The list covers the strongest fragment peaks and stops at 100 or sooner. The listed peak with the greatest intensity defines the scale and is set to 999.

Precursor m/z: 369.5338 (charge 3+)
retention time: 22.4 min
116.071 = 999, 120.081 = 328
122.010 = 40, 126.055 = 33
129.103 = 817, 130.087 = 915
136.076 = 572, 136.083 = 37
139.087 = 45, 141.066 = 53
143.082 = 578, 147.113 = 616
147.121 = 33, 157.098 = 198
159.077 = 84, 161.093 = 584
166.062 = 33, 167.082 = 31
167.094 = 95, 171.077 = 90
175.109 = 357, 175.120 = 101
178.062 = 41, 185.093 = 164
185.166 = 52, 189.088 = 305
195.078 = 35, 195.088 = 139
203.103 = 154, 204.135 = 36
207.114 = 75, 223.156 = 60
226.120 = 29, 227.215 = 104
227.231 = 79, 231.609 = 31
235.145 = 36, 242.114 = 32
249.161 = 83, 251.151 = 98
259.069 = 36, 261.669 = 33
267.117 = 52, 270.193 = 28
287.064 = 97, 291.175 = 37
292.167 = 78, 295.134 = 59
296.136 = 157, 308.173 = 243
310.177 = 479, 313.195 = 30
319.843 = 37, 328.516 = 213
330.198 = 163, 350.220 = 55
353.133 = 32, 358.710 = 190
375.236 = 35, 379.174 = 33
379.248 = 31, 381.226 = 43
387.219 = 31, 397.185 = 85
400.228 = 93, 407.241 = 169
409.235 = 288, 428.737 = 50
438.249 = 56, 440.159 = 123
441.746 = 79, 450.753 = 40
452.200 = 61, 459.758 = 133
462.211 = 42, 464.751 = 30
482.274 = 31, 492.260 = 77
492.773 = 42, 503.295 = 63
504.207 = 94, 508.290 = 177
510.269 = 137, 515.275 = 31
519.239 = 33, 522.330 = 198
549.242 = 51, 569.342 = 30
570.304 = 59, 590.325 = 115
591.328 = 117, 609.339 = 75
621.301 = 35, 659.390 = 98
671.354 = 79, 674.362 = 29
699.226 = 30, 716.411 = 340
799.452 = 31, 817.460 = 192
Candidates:
* STTTGHLVYK (confident, 99%)
Monoisotopic mass: 1105.5768 Da
Intensity explained: 50%
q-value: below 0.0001
Organism: Danio rerio
Precursor neutral mass: 1105.580 Da
Stretches of unproven order: S1-T2, L7-V8
Peak assignments: y1 (147.113) | y2 (310.177) | y4 (522.330) | y4(2+) (261.669) | y5 (659.390) | y5(2+) (330.198) | y6 (716.411) | y6(2+) (358.710) | y7 (817.460) | y7(2+) (409.235) | y8(2+) (459.758) | b2 (189.088) | y1-18 (129.103) | y1-17 (130.087) | y2-18 (292.167) | y7-18 (799.452) | y7-18(2+) (400.228) | y8-18(2+) (450.753) | b2-18 (171.077) | a2 (161.093) | int(TGH) (296.136) | int(GHL) (308.173) | int(HLV) (350.220) | int(TTGH) (397.185) | int(GHLV) (407.241) | Imm-Y (136.076)

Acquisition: Biological source: Danio rerio. The proteins were cleaved with trypsin. For these spectra the fragmentation method was HCD.